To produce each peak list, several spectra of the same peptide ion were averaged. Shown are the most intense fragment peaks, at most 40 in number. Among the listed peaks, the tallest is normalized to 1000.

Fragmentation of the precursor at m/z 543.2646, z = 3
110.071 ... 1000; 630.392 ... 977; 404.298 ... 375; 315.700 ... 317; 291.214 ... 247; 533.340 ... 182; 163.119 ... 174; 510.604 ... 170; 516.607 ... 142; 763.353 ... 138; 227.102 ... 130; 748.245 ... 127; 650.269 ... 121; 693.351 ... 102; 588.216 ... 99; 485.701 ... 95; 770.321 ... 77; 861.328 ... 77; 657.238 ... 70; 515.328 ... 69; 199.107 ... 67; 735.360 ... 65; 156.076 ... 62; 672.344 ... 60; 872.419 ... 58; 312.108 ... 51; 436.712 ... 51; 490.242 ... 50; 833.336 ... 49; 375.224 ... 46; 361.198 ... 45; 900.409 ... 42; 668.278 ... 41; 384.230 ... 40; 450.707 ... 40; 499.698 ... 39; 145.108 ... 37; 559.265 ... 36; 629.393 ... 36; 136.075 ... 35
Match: [iTRAQ4plex]-S[Phospho]FEC[Carbamidomethyl]LHPEIK[iTRAQ4plex] [secure, 99%]
Modifications: an iTRAQ 4-plex tag on the N-terminus, phosphorylation on S1, carbamidomethylation on C4 and an iTRAQ 4-plex tag on K10; Elemental formula: C64[13C]6H111N16[15N]2O22PS; Calculated mass: 1626.7721 Da; Explained intensity: 80%; Bonds covered: 8 of 9; Source protein: Complement factor I (Cfi, Q61129); Protein positions: 93-102; Species: Mus musculus
Annotated peaks: 291.214 is y1; 404.298 is y2; 533.340 is y3; 630.392 is y4; 315.700 is y4(2+); 384.230 is y5(2+); 312.108 is b1; 588.216 is b3; 748.245 is b4; 861.328 is b5; 499.698 is b6(2+); 515.328 is y3-18; 375.224 is y5-18(2+); 361.198 is b2-98; 490.242 is b3-98; 650.269 is b4-98; 763.353 is b5-98; 900.409 is b6-98; 450.707 is b6-98(2+); 833.336 is a5; 510.604 is parent-98(3+); 199.107 is PE-28 internal; 227.102 is PE internal; 110.071 is H immonium; 145.108 is cleaved tag

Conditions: This sample is of Mus musculus origin. For these spectra the fragmentation method was HCD.